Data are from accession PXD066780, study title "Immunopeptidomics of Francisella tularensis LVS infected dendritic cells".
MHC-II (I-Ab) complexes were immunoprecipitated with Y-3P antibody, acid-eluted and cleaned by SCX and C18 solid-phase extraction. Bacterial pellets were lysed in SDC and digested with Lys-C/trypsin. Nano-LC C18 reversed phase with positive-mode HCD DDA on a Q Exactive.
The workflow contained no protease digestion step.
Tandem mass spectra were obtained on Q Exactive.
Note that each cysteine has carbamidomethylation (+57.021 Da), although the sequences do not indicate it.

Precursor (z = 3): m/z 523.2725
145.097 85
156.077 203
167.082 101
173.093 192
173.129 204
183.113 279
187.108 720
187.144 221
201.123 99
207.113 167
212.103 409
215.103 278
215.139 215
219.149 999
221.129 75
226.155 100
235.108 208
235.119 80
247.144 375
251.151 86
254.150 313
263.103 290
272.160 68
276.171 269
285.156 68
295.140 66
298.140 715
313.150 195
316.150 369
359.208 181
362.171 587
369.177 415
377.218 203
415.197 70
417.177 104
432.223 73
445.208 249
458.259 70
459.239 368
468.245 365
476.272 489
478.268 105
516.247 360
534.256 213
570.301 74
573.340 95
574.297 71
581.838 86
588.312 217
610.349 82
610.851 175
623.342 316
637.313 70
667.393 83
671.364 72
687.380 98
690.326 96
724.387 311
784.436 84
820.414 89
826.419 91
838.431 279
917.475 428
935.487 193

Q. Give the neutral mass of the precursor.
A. The calculation (m/z − 1.00728) × 3 returns 1566.796 Da.

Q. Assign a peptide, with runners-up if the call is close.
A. VFDVTAPNTFKTLD, probability 0.99

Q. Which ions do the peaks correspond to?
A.
| m/z | ion |
|---|---|
| 219.149 | a2 |
| 247.144 | b2 |
| 254.150 | internal VTA-H2O |
| 272.160 | internal VTA |
| 295.140 | internal PNT-H2O |
| 298.140 | internal DVT-H2O |
| 313.150 | internal PNT |
| 316.150 | internal DVT |
| 359.208 | internal TFK-H2O |
| 362.171 | b3 |
| 377.218 | internal TFK |
| 458.259 | y4-H2O |
| 468.245 | y8²⁺ |
| 476.272 | y4 |
| 478.268 | internal TFKT |
| 588.312 | internal PNTFK |
| 623.342 | y5 |
| 724.387 | y6 |
| 820.414 | y7-H2O |
| 838.431 | y7 |
| 917.475 | y8-H2O |
| 935.487 | y8 |

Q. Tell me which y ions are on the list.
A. y4, y5, y6, y7 and y8.

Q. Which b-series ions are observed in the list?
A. b2 and b3.

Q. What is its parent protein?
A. Ras-related protein Rab-7a (Rab7a, P51150, Mus musculus), residues 87 to 100.